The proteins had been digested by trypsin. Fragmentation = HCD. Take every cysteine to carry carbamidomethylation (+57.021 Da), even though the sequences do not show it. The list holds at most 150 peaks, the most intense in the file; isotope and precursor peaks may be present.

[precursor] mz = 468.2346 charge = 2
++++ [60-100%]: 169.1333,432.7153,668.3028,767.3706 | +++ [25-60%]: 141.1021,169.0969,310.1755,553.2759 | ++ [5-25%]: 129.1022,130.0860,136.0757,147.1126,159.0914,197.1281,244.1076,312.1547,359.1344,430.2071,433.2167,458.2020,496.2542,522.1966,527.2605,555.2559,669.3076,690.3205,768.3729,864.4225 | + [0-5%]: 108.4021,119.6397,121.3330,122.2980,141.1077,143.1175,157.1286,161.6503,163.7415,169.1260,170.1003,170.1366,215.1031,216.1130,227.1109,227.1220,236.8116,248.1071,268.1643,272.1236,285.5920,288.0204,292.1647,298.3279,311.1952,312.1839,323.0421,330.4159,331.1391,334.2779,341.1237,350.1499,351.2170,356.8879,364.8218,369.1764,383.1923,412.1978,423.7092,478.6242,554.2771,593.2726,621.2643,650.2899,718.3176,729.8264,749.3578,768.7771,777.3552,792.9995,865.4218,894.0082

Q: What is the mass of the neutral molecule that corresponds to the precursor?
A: By the relation M = (m/z − 1.00728) × 2, M is 934.455 Da.

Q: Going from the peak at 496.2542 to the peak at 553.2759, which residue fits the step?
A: The gap comes to 57.0217. The residue that fits is glycine (G), residue mass 57.0215.

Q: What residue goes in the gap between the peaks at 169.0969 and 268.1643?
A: Between the peaks lies a gap of 99.0674, matching valine (V), for which the residue mass is 99.0684.

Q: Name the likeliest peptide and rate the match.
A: APVDGWYK
ID confidence: 99%
Other possibilities: -

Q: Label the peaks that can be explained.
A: 129.1022 -> y1-H2O | 130.0860 -> y1-NH3 | 136.0757 -> Imm-Y | 141.1021 -> a2 | 147.1126 -> y1 | 159.0914 -> Imm-W | 169.0969 -> b2 | 169.1333 -> int PV-CO | 170.1003 -> b2 13C | 170.1366 -> int PV-CO 13C | 197.1281 -> int PV | 215.1031 -> int VD | 216.1130 -> int GW-CO | 244.1076 -> int GW | 268.1643 -> b3 | 272.1236 -> int VDG | 292.1647 -> y2-H2O | 310.1755 -> y2 | 312.1547 -> int PVD | 350.1499 -> int WY | 359.1344 -> int DGW | 369.1764 -> int PVDG | 383.1923 -> b4 | 423.7092 -> y7-H2O^2 | 432.7153 -> y7^2 | 433.2167 -> y7^2 13C | 458.2020 -> int VDGW | 496.2542 -> y3 | 522.1966 -> int DGWY | 553.2759 -> y4 | 554.2771 -> y4 13C | 555.2559 -> int PVDGW | 650.2899 -> y5-H2O | 668.3028 -> y5 | 669.3076 -> y5 13C | 718.3176 -> int PVDGWY | 749.3578 -> y6-H2O | 767.3706 -> y6 | 768.3729 -> y6 13C | 864.4225 -> y7 | 865.4218 -> y7 13C

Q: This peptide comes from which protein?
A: Protein kinase C gamma type (PRKCG, P05129), residues 269 to 276.